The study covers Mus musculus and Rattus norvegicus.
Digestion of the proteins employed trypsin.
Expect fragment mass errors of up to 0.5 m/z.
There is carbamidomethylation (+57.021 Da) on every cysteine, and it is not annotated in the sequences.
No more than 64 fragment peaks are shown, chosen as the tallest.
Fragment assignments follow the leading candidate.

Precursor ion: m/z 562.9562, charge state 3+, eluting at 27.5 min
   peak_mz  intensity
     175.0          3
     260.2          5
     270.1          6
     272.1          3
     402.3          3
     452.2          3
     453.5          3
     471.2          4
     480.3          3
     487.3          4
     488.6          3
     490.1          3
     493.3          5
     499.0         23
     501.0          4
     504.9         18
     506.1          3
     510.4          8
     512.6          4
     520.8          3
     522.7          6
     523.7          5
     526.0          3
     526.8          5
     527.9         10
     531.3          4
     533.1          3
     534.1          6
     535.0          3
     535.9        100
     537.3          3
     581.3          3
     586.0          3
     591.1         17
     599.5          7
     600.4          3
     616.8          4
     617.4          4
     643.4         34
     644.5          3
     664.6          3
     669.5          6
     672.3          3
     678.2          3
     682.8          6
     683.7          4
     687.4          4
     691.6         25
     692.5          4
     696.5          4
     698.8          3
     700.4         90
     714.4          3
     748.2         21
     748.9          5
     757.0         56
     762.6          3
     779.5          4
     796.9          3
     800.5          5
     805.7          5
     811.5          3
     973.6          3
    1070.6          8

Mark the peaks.
* 535.9 = y9++
* 700.4 = y12++
* 757.0 = y13++
* 643.4 = y11++
* 691.6 = y12-H2O++
* 499.0 = y13-H2O+++
* 748.2 = y13-H2O++
* 504.9 = y13+++
* 591.1 = y10-H2O++
* 1070.6 = y9
* 270.1 = b3-H2O
* 800.5 = y14++
* 487.3 = y8++
* 471.2 = b5-H2O
* 402.3 = b4
* 811.5 = b8
* 973.6 = y8
* 175.0 = b2

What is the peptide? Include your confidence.
SSLNSQPPTEEKEIK (prob. 99%)

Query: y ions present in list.
y8, y9, y11, y12, y13 and y14.

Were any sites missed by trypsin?
Number missed: 1, directly after K12.